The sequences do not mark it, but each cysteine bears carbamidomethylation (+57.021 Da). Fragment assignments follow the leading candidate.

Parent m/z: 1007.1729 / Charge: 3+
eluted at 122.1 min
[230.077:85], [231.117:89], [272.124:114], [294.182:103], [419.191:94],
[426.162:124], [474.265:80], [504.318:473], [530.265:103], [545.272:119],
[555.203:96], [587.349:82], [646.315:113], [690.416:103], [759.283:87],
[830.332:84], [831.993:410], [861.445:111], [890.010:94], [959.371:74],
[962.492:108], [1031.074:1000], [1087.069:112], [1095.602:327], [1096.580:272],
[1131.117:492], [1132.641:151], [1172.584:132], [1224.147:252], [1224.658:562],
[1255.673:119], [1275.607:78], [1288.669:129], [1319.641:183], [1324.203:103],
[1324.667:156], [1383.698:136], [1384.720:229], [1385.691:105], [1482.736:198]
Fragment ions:
1031.074 → y20^2+
1224.658 → y23^2+ isotope
1131.117 → y22^2+
831.993 → y17^2+
1095.602 → y21^2+
1224.147 → y23^2+
1288.669 → y24^2+
426.162 → b5-H2O
1087.069 → y21-NH3^2+
1324.203 → y25^2+
555.203 → b6-H2O
759.283 → b7
830.332 → b8
959.371 → b9
Shortlist: {"EGGEAEWAEPWDGAVFRPPAPLGAVGVVR": "90%"}
Formula: C138H203N37O40
Mass error: -0.6 ppm
Share of listed intensity explained: 51%
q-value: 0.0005
Order taken from the database: E1-E4, P10-D12, G13-R29

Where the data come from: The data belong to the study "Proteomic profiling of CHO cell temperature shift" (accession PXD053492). The sample derives from Cricetulus griseus. The sample: strain: CHO-K1 (monoclonal antibody producing); material: cells; medium: SFM-II; treatment: 37 °C (no shift). Digestion: trypsin. Instrument: Orbitrap Eclipse, HCD.